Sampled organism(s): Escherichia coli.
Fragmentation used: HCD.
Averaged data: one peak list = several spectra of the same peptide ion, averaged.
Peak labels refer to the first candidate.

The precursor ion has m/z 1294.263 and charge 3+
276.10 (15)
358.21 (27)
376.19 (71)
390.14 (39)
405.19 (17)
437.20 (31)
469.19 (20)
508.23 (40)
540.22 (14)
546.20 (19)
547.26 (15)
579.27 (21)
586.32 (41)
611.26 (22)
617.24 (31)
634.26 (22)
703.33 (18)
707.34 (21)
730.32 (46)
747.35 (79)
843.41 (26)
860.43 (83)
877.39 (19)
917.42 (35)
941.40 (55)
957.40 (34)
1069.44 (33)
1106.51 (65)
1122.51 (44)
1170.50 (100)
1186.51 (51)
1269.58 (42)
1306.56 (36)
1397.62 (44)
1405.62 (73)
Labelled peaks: 469.19 is y3 +M(ox)M(ox)R; 540.22 is y4 +A; 611.26 is y5 +A; 957.40 is y8 +SMQ; 1186.51 is y10 +TQ; 276.10 is b3 +SGM; 390.14 is b4 +N; 634.26 is b6 +PF; 747.35 is b7 +L; 860.43 is b8 +L; 1306.56 is b12; 1405.62 is b13 +V; 405.19 is y3-CH4SO; 547.26 is y5-CH4SO; 1122.51 is y10-CH4SO; 617.24 is b6-NH3; 730.32 is b7-NH3; 843.41 is b8-NH3; 358.21 is int. PFL; 376.19 is int. FID; 586.32 is int. PFLLD
Best hit: SGMNPFLLDSEDVFIDLLTDSGTGAVTQSMQAAM(ox)M(ox)R [strong]
PTMs: oxidation on M34 and oxidation on M35 | Formula: C163H262N42O59S4 | Bonds covered: 12 of 35 | From protein: Tryptophanase (tnaA, P0A853) | Residues: 34-69 | Organism: Escherichia coli